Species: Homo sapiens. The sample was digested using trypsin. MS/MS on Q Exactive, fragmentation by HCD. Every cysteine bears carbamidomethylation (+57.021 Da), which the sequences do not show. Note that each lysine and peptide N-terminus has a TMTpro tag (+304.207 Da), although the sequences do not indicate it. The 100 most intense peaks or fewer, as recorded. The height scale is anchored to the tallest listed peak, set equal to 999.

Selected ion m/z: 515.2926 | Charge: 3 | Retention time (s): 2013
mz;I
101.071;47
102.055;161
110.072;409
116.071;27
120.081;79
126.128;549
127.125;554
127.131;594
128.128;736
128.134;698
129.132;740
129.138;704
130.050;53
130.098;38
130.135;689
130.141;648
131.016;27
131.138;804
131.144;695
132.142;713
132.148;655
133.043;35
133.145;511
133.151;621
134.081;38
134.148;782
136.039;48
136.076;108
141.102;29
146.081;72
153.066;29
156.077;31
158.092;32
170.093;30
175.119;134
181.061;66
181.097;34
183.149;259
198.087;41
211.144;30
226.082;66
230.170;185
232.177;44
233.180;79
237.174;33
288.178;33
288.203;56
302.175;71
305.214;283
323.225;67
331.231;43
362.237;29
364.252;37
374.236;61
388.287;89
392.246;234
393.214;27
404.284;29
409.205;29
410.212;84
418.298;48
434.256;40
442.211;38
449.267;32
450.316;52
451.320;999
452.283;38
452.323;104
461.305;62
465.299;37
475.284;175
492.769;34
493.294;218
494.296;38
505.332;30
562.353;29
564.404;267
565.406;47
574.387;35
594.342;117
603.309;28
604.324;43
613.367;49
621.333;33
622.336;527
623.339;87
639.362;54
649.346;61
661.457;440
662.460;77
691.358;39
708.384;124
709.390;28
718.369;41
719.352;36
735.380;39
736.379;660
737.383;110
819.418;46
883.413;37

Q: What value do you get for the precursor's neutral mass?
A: The neutral mass is 1542.856 Da, from (m/z − 1.00728) × 3.

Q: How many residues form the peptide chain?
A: 8 residues in total.

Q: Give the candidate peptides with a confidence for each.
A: STENM(ox)PIK
Match probability: 99%

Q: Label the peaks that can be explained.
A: immonium E at 102.055; reporter ion at 126.128; reporter ion at 127.125; reporter ion at 127.131; reporter ion at 128.128; reporter ion at 128.134; reporter ion at 129.132; reporter ion at 129.138; reporter ion at 130.135; reporter ion at 130.141; reporter ion at 131.138; reporter ion at 131.144; reporter ion at 132.142; reporter ion at 132.148; reporter ion at 133.145; reporter ion at 133.151; reporter ion at 134.148; internal PI-CO at 183.149; internal PI at 211.144; cleaved tag at 305.214; y3(2+) at 331.231; a1 at 364.252; b1 at 392.246; y1 at 451.320; y1 isotope at 452.323; a2 at 465.299; b2-H2O at 475.284; b2 at 493.294; b2 isotope at 494.296; y2 at 564.404; y2 isotope at 565.406; a3 at 594.342; b3-H2O at 604.324; b3 at 622.336; b3 isotope at 623.339; y3 at 661.457; y3 isotope at 662.460; a4 at 708.384; a4 isotope at 709.390; b4-H2O at 718.369; b4-NH3 at 719.352; b4 at 736.379; b4 isotope at 737.383; b5-CH4SO at 819.418; b5 at 883.413

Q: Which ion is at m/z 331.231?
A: m/z 331.231: y3(2+), the last 3 residues (PIK), charge 2+.

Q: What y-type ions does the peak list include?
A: y1, y2 and y3.

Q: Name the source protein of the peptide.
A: Eukaryotic translation initiation factor 2 subunit 1 (EIF2S1, P05198), residues 219 to 226.